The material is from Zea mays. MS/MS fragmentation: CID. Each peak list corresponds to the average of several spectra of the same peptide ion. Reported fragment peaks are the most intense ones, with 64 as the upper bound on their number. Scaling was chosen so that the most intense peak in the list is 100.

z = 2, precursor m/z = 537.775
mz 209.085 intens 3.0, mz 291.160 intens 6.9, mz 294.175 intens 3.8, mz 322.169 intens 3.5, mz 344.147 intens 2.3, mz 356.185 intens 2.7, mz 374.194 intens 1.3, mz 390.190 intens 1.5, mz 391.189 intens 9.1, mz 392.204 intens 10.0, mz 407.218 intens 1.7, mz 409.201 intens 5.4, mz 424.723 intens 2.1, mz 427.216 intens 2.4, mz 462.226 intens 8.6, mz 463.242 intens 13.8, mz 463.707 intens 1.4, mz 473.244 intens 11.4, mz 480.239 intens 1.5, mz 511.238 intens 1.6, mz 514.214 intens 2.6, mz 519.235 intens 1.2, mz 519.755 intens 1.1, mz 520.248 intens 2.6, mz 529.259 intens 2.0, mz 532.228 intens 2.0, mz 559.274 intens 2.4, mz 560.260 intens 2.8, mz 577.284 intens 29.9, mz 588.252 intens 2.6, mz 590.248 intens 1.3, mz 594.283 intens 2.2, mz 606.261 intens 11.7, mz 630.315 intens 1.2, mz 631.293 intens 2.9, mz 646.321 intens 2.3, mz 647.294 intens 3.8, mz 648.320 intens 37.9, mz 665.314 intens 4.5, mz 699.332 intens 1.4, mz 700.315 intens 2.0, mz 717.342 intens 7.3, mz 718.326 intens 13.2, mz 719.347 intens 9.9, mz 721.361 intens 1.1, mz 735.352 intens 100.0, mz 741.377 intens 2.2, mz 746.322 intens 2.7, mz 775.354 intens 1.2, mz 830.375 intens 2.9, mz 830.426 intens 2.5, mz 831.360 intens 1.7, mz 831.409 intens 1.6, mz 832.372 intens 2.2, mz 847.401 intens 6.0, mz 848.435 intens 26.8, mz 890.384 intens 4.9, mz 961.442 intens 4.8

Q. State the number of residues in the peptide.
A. 11 residues long.

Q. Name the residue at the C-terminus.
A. Lysine (K).

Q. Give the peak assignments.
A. y3 +SGK (291.160), y4 +T (392.204), y5 +A (463.242), y6 +N (577.284), y7 +A (648.320), y8 +S (735.352), y9 +I (848.435), y9²⁺ (424.723), y10²⁺ +P (473.244), b4 (427.216), y4-H2O (374.194), y6-H2O (559.274), y6-NH3 (560.260), y7-H2O (630.315), y7-NH3 (631.293), y8-H2O (717.342), y8-NH3 (718.326), y9-H2O (830.426), y9-NH3 (831.409), b2-H2O (209.085), b3-H2O (322.169), b4-H2O (409.201), b5-H2O (480.239), b6-H2O (594.283), b7-H2O (665.314), parent-NH3²⁺ (529.259), internal SANA (344.147)

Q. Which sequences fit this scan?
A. {"EPISANATSGK": "confident"}